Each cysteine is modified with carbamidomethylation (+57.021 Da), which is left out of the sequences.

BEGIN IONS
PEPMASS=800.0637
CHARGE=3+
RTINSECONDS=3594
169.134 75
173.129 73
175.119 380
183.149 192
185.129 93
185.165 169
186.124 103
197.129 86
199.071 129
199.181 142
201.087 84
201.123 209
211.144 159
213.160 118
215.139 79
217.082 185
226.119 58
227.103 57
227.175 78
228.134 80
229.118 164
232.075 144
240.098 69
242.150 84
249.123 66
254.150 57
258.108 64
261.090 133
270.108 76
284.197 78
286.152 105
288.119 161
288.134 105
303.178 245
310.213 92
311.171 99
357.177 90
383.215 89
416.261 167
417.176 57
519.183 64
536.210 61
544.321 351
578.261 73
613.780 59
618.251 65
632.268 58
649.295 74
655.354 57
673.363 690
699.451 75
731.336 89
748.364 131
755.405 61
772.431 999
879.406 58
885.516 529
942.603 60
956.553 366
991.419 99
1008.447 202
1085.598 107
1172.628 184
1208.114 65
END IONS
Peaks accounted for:
175.119	y1 +R
303.178	y2 +Q
416.261	y3 +I
544.321	y4 +Q
673.363	y5 +E
772.431	y6 +V
885.516	y7 +I
956.553	y8 +A
1085.598	y9 +E
1172.628	y10 +S
201.123	b2 +IS
649.295	b6
748.364	b7 +V
879.406	b8 +M
1008.447	b9 +E
286.152	y2-17
655.354	y5-18
755.405	y6-17
632.268	b6-17
731.336	b7-17
991.419	b9-17
173.129	a2
185.129	AI internal
185.165	IV-28 internal
199.071	SE-18 internal
201.087	EA internal
213.160	IV internal
217.082	SE internal
229.118	VE internal
240.098	EQ-18 internal
242.150	QI internal
258.108	EQ internal
261.090	ME internal
270.108	ASE-18 internal
284.197	AIV internal
288.119	ASE internal
357.177	VEQ internal
Plausible peptides:
1. ISGNNYVMEFASEAIVEQIQR [firm, 99%]
Theoretical neutral mass: 2397.1635 Da
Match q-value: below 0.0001
From protein: Peptidase E (pepE, B6ESN9)
Species: Aliivibrio salmonicida
Measured neutral mass: 2397.169 Da
Order not fixed by the main ion series: I1-S2, G3-Y6, F10-A11

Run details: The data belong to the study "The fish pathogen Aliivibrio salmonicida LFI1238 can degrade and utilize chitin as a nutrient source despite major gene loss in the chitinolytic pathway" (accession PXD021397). Sample source (organism): Aliivibrio salmonicida LFI1238. Sample details: strain: LFI1238; medium: minimal medium with 1% beta-chitin as sole carbon source; time: mid-exponential phase. Proteolysis was carried out with trypsin. Acquired on Q Exactive with HCD.